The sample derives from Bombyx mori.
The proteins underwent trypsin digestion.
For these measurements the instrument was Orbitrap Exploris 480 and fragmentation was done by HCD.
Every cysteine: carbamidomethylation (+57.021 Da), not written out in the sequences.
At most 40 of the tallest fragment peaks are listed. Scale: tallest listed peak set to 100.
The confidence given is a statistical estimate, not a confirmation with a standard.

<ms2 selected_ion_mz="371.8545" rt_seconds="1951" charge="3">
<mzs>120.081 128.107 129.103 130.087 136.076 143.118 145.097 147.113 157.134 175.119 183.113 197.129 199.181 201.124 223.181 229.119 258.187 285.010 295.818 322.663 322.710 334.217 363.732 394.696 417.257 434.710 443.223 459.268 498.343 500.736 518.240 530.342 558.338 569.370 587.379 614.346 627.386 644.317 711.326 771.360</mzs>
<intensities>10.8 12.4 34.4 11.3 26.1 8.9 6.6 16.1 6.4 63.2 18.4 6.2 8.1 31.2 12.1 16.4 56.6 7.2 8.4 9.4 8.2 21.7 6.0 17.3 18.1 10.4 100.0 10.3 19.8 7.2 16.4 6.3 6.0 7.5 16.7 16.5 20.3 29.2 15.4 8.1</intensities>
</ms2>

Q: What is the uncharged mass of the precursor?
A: 1112.542 Da, where the mass equals 3 times (m/z − 1.00728).

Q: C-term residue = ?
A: Residue: arginine (R).

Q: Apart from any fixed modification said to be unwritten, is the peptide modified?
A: No, nothing to report.

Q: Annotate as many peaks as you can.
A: 175.119 y(1) | 518.240 y(4) | 394.696 y(6)++ | 443.223 y(7)++ | 295.818 y(7)+++ | 500.736 y(8)++ | 229.119 b(2) | 771.360 y(6)-NH3 | 434.710 y(7)-NH3++ | 201.124 a(2) | 711.326 internal PNRPMD

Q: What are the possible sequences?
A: LDPNRPMDR - 99%